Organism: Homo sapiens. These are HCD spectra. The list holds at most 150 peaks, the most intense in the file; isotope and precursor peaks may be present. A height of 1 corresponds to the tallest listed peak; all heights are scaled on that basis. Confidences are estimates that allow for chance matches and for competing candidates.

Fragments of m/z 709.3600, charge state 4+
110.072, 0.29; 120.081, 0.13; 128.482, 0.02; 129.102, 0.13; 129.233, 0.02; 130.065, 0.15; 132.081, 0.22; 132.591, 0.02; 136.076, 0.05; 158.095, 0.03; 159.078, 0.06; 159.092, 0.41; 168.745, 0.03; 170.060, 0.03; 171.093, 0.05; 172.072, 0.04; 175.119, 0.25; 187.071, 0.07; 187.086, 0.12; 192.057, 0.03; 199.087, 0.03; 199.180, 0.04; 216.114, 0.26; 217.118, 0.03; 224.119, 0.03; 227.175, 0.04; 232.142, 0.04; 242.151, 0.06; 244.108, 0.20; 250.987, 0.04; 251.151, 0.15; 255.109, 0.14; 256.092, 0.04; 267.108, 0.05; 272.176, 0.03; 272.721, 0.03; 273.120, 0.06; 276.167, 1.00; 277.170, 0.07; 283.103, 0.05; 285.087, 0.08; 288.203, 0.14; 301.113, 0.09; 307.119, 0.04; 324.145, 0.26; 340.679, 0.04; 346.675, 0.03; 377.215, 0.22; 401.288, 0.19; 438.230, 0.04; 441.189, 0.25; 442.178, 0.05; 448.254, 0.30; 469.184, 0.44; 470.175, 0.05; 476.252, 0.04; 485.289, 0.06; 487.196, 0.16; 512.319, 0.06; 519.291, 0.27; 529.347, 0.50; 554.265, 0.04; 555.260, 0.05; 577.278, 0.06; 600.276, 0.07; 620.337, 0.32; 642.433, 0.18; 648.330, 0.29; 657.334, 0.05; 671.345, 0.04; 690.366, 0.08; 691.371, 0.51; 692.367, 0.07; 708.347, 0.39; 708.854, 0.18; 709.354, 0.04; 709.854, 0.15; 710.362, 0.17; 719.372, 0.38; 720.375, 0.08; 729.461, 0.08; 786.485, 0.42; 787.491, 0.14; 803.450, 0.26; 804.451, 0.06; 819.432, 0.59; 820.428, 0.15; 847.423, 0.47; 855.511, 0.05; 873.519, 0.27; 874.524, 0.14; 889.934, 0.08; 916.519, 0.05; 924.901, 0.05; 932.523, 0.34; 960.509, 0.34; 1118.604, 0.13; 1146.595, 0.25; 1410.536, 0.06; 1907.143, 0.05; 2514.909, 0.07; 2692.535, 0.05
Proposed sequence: QSGMKPLTEGMRKNGTWLQATAATTR
Chance of being right: 90%
Modified residues: none
Error: -7.7 ppm
Backbone bonds with an ion: 11 of 25
Source protein: Diphthine methyltransferase (DPH7, Q9BTV6)
Protein positions: 393-418
Observed mass: 2833.411 Da
Residues whose order the peaks leave open: Q1-G3, M4-T16
Annotation:
- 158.095: y1-NH3
- 159.092: Imm-W
- 175.119: y1
- 216.114: y4-NH3²⁺
- 255.109: b3-H2O
- 256.092: b3-NH3
- 273.120: b3
- 276.167: y2
- 277.170: y2 M+1
- 377.215: y3
- 448.254: y4
- 519.291: y5
- 620.337: y6
- 691.371: y7
- 819.432: y8
- 820.428: y8 M+1
- 932.523: y9
- 1118.604: y10